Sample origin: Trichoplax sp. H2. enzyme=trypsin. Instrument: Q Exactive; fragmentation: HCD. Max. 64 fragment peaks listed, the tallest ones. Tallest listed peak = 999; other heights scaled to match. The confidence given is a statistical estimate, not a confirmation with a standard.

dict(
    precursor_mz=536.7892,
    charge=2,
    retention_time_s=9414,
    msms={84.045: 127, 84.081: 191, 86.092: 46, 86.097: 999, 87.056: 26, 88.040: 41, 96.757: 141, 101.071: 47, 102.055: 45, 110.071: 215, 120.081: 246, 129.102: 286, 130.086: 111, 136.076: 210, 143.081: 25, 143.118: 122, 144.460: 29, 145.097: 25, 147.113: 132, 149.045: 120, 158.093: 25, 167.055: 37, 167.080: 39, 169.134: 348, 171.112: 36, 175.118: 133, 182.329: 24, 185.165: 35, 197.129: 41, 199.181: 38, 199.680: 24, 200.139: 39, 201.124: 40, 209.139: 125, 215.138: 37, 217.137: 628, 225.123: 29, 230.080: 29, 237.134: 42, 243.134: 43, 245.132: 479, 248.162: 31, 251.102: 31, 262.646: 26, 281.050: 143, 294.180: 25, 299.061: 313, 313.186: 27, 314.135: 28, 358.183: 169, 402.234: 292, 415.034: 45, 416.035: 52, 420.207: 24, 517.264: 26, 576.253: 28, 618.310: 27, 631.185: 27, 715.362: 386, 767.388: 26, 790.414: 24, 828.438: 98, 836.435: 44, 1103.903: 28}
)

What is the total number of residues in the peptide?
The peptide is 10 residues long.

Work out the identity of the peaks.
147.113 y1 +K, 402.234 y4 +PTG, 517.264 y5 +D, 618.310 y6 +T, 715.362 y7 +P, 358.183 y7(2+), 828.438 y8 +L, 245.132 b2 +IM, 129.102 y1-18, 130.086 y1-17, 217.137 a2, 314.135 int(PTD), 84.081 imm K-17, 86.097 imm L/I, 88.040 imm D

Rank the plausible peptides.
IMLPTDPTGK
Confidence: 99%
Alternative assignments: none

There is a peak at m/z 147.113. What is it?
Peak at m/z 147.113, assigned y1: the last residue (K), charge 1+.

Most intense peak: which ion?
m/z 86.097, ion imm L/I, the immonium ion of leucine or isoleucine.